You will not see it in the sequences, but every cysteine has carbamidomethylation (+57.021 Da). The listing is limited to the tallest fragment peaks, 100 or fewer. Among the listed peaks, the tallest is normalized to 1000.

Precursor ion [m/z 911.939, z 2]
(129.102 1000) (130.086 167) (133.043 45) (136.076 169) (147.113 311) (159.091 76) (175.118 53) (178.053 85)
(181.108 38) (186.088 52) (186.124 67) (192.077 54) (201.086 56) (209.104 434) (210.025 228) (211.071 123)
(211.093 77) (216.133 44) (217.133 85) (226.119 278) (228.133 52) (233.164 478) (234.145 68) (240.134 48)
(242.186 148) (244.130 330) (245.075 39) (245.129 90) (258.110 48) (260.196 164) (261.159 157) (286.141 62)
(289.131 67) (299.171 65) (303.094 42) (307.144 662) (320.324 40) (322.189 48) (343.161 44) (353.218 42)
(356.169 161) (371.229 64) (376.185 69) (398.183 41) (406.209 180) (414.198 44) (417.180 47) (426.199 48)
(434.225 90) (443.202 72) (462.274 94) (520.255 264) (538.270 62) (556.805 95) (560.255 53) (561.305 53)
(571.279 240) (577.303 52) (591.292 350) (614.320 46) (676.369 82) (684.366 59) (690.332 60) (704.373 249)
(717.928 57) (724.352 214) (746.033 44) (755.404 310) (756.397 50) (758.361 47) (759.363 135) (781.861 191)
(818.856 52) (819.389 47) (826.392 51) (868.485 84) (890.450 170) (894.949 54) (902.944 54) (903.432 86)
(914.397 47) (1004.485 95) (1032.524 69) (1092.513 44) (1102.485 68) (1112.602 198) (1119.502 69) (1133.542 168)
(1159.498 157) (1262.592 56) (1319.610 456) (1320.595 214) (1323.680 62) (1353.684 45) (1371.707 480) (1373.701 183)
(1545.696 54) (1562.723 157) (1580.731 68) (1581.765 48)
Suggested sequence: FIDKGEENWLANVCK
How sure: high, 99%
Molecular formula: C81H123N21O25S | Bonds covered: 13 of 14 | Measured neutral mass: 1821.863 Da | Termini: one end was not made by the enzyme
Marked peaks:
129.102,y1-H2O
130.086,y1-NH3
133.043,immonium C(cam)
147.113,y1
159.091,immonium W
233.164,a2
261.159,b2
289.131,y2-H2O
299.171,LAN internal
307.144,y2
376.185,b3
406.209,y3
520.255,y4
560.255,b9^2
561.305,b5
591.292,y5
704.373,y6
724.352,y12^2
781.861,y13^2
819.389,b7
890.450,y7
902.944,parent-H2O^2
903.432,parent-NH3^2
1004.485,y8
1102.485,b9-NH3
1119.502,b9
1133.542,y9
1262.592,y10
1319.610,y11
1545.696,y13-NH3
1562.723,y13

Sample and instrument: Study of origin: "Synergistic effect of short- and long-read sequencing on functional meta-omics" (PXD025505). Experimental condition: organism: human gut metagenome; material: feces; clinical group: healthy; extract: protein fraction from sequential DNA/RNA/protein extraction, in-gel tryptic digest. Digestion was done with trypsin. Spectra were acquired on Q Exactive HF.